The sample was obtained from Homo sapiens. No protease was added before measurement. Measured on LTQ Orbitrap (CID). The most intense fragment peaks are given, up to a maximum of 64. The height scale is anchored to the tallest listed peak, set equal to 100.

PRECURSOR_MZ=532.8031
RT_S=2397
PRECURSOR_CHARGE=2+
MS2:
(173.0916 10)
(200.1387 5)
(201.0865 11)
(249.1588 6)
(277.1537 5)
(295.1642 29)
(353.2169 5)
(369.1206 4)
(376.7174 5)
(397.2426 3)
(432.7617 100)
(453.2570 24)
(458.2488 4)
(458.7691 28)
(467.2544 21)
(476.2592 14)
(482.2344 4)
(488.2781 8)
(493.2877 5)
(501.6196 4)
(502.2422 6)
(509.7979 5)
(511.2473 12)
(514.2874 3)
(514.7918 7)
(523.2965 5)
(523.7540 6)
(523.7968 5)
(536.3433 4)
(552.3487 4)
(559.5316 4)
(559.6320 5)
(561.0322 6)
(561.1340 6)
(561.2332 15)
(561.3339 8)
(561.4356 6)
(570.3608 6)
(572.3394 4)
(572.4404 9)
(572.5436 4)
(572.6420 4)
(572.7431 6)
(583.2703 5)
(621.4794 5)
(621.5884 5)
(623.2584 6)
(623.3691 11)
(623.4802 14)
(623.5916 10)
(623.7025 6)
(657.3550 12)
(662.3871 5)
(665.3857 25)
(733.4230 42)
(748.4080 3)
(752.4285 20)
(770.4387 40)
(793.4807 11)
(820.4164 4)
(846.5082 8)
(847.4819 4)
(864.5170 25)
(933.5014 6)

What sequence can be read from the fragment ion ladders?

Converting the precursor at m/z 532.8031 (2+) to neutral mass gives 1063.592 Da.

Stepping through the y ions from the C-terminus, beginning from water plus a proton (19.018):
y2 295.1642: +276.1464 = tentatively L/I + Y, order unknown
y4 536.3433: +241.1791 = tentatively K + L/I, order unknown
y5 665.3857: +129.0424 = E
y6 793.4807: +128.0950 = K
y7 864.5170: +71.0363 = A
Last y ion to whole peptide (MH+): 200.08 = tentatively A + E, or C + P, order unknown

b ladder (N-terminus first), start = proton (1.007):
b2 201.0865: +200.0792 = tentatively A + E, or C + P, order unknown
b ion 657.3550: +456.2685 = a stretch of undetermined residues
b ion 770.4387: +113.0837 = L/I
b ion 933.5014: +163.0627 = Y
Gap between the last b ion and the whole peptide (MH+, less water): 113.09 = L/I

Between the cleavages of b 657.3550 and y 536.3433, by the precursor mass: 128.09 = K

Sequence with mass gaps: [gap 200.0792]AKEKLYL. Any L could be I.

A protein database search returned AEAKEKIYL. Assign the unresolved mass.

The gap of 200.0792 is AE, calculated 200.080.
Total: 1063.591 Da calculated, 1063.592 Da from the precursor.

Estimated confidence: 99%
Fragment assignments: y2 +YL (295.16) | y4 +KI (536.34) | y5 +E (665.39) | y6 +K (793.48) | y6++ (397.24) | y7 +A (864.52) | y7++ (432.76) | b2 +AE (201.09) | b6 (657.36) | b7 +I (770.44) | b8 +Y (933.50) | b8++ (467.25) | y2-H2O (277.15) | y7-H2O (846.51) | y7-NH3 (847.48) | y8-H2O++ (488.28) | b5-H2O (511.25) | b7-H2O (752.43) | b7-H2O++ (376.72) | b8-H2O++ (458.25) | a2 (173.09) | parent-H2O++ (523.80) | internal AK (200.14)